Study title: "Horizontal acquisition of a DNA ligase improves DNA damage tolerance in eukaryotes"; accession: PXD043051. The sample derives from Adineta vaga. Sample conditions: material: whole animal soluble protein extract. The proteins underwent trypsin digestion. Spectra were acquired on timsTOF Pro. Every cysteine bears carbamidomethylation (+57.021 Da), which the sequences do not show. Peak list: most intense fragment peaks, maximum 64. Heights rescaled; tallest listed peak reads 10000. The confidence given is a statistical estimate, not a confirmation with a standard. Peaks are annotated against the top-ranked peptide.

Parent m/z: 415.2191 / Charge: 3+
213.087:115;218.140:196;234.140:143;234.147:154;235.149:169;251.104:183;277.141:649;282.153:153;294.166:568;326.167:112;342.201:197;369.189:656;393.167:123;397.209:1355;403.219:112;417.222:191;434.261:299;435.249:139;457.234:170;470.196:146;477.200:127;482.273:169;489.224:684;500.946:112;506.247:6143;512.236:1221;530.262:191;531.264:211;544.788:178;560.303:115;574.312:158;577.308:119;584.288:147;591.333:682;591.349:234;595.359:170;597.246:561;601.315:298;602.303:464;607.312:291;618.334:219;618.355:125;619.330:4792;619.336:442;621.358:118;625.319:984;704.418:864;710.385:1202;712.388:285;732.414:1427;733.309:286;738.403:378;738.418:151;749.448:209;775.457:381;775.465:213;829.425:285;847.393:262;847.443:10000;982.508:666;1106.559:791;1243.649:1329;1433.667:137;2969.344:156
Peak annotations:
- y2 +SK, 234.15
- y3 +Y, 397.21
- y4 +D, 512.24
- y5 +L, 625.32
- y6 +L, 738.40
- b2 +HR, 294.17
- b4 +PD, 506.25
- b5 +L, 619.33
- b6 +L, 732.41
- b7 +D, 847.44
- y5-H2O, 607.31
- y9-H2O++, 544.79
- b2-NH3, 277.14
- b4-NH3, 489.22
- b5-H2O, 601.32
- b5-NH3, 602.30
- b7-H2O, 829.43
- a5, 591.33
- a6, 704.42
- p, 1243.65
- int. PD, 213.09
- int. YS, 251.10
- int. DLL, 342.20
- int. RPD, 369.19
- int. RPDL, 482.27
Top candidate: HRPDLLDYSK, very high, 99%
Calculated mass: 1242.6357 Da
Precursor error: -0.2 ppm
Intensity explained: 78%
Bonds covered: 6 of 9
Measured neutral mass: 1242.635 Da